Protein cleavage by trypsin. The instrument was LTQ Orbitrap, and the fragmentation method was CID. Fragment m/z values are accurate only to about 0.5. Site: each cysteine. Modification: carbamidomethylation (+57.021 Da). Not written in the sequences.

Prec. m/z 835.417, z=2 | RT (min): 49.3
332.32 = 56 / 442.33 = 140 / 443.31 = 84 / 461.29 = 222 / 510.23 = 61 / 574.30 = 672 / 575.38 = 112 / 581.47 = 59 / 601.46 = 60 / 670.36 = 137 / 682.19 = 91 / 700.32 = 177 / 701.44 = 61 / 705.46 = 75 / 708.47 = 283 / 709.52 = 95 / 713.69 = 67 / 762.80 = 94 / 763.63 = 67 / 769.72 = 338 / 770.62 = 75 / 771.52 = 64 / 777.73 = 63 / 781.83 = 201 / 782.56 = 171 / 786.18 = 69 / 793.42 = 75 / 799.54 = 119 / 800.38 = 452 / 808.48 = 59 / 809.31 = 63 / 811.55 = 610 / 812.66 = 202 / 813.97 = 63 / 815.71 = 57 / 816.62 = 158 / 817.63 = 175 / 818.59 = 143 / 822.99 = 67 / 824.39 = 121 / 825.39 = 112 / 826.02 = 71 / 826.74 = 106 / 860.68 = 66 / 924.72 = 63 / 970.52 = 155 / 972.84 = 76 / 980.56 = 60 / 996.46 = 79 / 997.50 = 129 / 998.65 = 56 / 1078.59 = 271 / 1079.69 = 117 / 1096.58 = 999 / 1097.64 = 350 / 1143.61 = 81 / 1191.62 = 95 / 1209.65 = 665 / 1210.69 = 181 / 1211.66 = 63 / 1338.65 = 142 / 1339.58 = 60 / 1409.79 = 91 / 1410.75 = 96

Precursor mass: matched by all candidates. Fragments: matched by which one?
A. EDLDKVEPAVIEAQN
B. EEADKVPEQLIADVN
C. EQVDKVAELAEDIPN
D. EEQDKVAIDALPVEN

Candidate A.

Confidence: firm, 99%
Identified fragments:
- y3, 332.32
- y4, 461.29
- y5, 574.30
- y5 M+1, 575.38
- b5, 601.46
- b6, 700.32
- b6 M+1, 701.44
- b14 2+, 769.72
- y8-NH3, 824.39
- precursor-H2O 2+, 826.74
- y9, 970.52
- b9-NH3, 980.56
- b9, 997.50
- b9 M+1, 998.65
- b10-H2O, 1078.59
- b10-H2O M+1, 1079.69
- b10, 1096.58
- b10 M+1, 1097.64
- b11-H2O, 1191.62
- b11, 1209.65
- b11 M+1, 1210.69
- b12, 1338.65
- b12 M+1, 1339.58
- b13, 1409.79
- b13 M+1, 1410.75